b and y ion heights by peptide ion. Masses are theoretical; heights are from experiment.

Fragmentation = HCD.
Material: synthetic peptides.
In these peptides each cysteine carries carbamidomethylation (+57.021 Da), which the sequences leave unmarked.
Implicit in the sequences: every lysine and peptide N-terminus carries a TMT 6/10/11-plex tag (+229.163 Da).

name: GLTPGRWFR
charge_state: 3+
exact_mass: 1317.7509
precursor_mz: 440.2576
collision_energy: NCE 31
mz: [175.119, 287.192, 322.187, 400.276, 406.253, 409.725, 460.248, 499.293, 501.323, 508.267, 516.791, 572.827, 655.398, 818.442]
intensity: [491, 210, 123, 999, 315, 175, 53, 105, 841, 421, 35, 298, 88, 35]
assignment: ["y1", "b1", "y2", "b2", "b6++", "y6++", "y7++", "b7++", "b3", "y3", "y8++", "b8++", "b5", "y6"]

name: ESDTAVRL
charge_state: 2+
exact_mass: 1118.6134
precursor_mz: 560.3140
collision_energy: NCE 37
mz: [132.102, 288.203, 359.213, 387.271, 458.309, 559.356, 561.272, 662.319, 674.383, 733.357, 761.415, 832.425]
intensity: [50, 70, 180, 40, 270, 829, 999, 589, 30, 959, 220, 350]
assignment: ["y1", "y2", "b1", "y3", "y4", "y5", "b3", "b4", "y6", "b5", "y7", "b6"]

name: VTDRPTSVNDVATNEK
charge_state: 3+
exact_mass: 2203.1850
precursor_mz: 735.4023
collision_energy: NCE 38
mz: [310.184, 329.239, 351.211, 376.276, 430.286, 450.261, 493.777, 505.318, 543.311, 545.313, 600.333, 619.361, 657.846, 701.414, 707.380, 720.409, 742.899, 791.446, 793.423, 830.447, 850.444, 890.514, 914.966, 938.484, 1005.541, 1119.584, 1314.685, 1484.791]
intensity: [10, 110, 100, 300, 40, 10, 30, 130, 30, 210, 70, 170, 999, 30, 140, 230, 110, 210, 40, 90, 30, 170, 20, 40, 30, 30, 60, 10]
assignment: ["y3++", "b1", "b4++", "y1", "b2", "b6++", "b7++", "y2", "b8++", "b3", "b9++", "y3", "b10++", "b4", "b11++", "y4", "b12++", "y5", "b13++", "y13++", "b14++", "y6", "b15++", "y15++", "y7", "y8", "b10", "b12"]

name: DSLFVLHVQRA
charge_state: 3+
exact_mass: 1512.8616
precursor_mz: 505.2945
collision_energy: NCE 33
mz: [246.156, 305.675, 345.197, 362.217, 374.215, 432.229, 473.283, 521.300, 545.313, 610.342, 692.382, 723.426, 791.450, 822.494, 904.534]
intensity: [50, 480, 110, 170, 240, 140, 629, 90, 609, 729, 999, 370, 529, 130, 220]
assignment: ["y2", "y5++", "b1", "y6++", "y3", "b2", "y4", "b7++", "b3", "y5", "b4", "y6", "b5", "y7", "b6"]

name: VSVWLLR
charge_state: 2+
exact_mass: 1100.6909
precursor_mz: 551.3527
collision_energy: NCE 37
mz: [175.119, 288.203, 329.239, 401.287, 416.271, 515.339, 587.366, 686.435, 701.418, 773.467, 814.502, 927.586]
intensity: [999, 70, 240, 40, 200, 609, 90, 90, 979, 519, 779, 220]
assignment: ["y1", "y2", "b1", "y3", "b2", "b3", "y4", "y5", "b4", "y6", "b5", "b6"]

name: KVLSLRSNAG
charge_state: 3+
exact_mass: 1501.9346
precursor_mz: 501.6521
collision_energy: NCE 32
mz: [147.076, 261.119, 294.218, 343.752, 348.151, 400.294, 443.810, 500.352, 504.252, 578.403, 617.337, 621.919, 704.369, 817.453, 916.521]
intensity: [305, 49, 999, 731, 49, 926, 987, 889, 73, 61, 110, 97, 475, 475, 378]
assignment: ["y2", "y3", "b1++", "b2++", "y4", "b3++", "b4++", "b5++", "y5", "b6++", "y6", "b7++", "y7", "y8", "y9"]

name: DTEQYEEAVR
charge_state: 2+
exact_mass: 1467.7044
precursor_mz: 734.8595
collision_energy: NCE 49
mz: [175.119, 274.187, 345.197, 446.245, 474.267, 575.287, 703.346, 766.373, 866.409, 995.452, 1124.495]
intensity: [999, 70, 420, 200, 70, 380, 300, 10, 50, 20, 10]
assignment: ["y1", "y2", "b1", "b2", "y4", "b3", "b4", "y6", "b5", "b6", "b7"]

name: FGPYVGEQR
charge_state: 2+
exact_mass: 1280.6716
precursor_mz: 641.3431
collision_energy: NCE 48
mz: [175.119, 303.178, 377.239, 432.220, 434.260, 489.242, 531.313, 588.310, 694.376, 751.373, 793.445, 848.426, 850.466, 905.448]
intensity: [999, 460, 280, 20, 509, 70, 40, 60, 280, 30, 70, 40, 50, 80]
assignment: ["y1", "y2", "b1", "y3", "b2", "y4", "b3", "y5", "b4", "y6", "b5", "y7", "b6", "y8"]

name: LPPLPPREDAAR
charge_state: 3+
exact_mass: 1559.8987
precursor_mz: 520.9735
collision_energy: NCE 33
mz: [175.119, 317.193, 343.254, 432.220, 440.307, 456.238, 561.307, 565.350, 609.833, 622.864, 650.444, 658.382, 693.901, 911.469]
intensity: [180, 210, 470, 20, 60, 110, 70, 20, 999, 280, 200, 50, 130, 10]
assignment: ["y1", "y3", "b1", "y4", "b2", "y8++", "y10++", "b8++", "y11++", "b9++", "b4", "b10++", "b11++", "y8"]

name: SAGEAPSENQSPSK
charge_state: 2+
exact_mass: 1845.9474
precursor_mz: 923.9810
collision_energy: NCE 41
mz: [317.202, 376.276, 388.239, 445.261, 463.308, 560.361, 574.303, 645.341, 647.393, 742.393, 775.451, 829.425, 889.494, 958.468, 1072.511, 1105.569, 1200.569, 1202.621, 1273.659, 1287.601]
intensity: [310, 250, 200, 230, 70, 759, 999, 529, 290, 40, 40, 70, 110, 100, 90, 50, 70, 170, 50, 50]
assignment: ["b1", "y1", "b2", "b3", "y2", "y3", "b4", "b5", "y4", "b6", "y5", "b7", "y6", "b8", "b9", "y8", "b10", "y9", "y10", "b11"]

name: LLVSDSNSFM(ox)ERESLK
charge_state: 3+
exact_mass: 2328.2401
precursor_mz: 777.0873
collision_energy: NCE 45
mz: [343.254, 376.276, 431.271, 456.338, 489.360, 495.793, 555.407, 576.392, 642.439, 705.434, 757.466, 844.498, 861.536, 958.541, 1045.573]
intensity: [999, 559, 110, 739, 190, 40, 370, 300, 120, 230, 430, 190, 50, 130, 110]
assignment: ["b1", "y1", "y5++", "b2", "y2", "y6++", "b3", "y3", "b4", "y4", "b5", "b6", "y5", "b7", "b8"]